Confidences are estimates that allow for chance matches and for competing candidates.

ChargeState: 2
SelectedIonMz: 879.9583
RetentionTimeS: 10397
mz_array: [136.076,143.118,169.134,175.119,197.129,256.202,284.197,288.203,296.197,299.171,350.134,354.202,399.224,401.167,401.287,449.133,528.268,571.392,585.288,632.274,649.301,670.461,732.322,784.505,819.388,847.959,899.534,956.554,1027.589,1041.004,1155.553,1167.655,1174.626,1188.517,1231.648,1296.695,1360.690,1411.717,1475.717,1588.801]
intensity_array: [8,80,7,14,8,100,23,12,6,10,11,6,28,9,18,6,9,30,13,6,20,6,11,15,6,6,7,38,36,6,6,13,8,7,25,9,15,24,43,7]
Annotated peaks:
256.202 → a2
143.118 → a1
1475.717 → y14
956.554 → y9
1027.589 → y10
571.392 → y5
399.224 → b3
1231.648 → y12
1411.717 → y14-CH4SO
284.197 → b2
401.287 → y3
784.505 → y7
1360.690 → y13
175.119 → y1
585.288 → b5
1167.655 → y12-CH4SO
288.203 → y2
732.322 → b6
528.268 → b4
1296.695 → y13-CH4SO
1174.626 → y11
899.534 → y8
1188.517 → b11
1588.801 → y15
670.461 → y6
449.133 → int. DEGM(ox)
847.959 → precursor-CH4SO(2+)
Putative peptide: (cam)-LLDEGM(ox)AGDNVGLLLR, 0.80
Precursor neutral mass: 1757.902 Da

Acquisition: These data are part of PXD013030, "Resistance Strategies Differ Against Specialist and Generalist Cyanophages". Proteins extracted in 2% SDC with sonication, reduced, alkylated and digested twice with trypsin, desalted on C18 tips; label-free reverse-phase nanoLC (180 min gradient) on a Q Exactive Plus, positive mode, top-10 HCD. Conditions of this sample: organism: Synechococcus; treatment: cyanophage infection. Digestion of the proteins employed trypsin. Fragmented by HCD.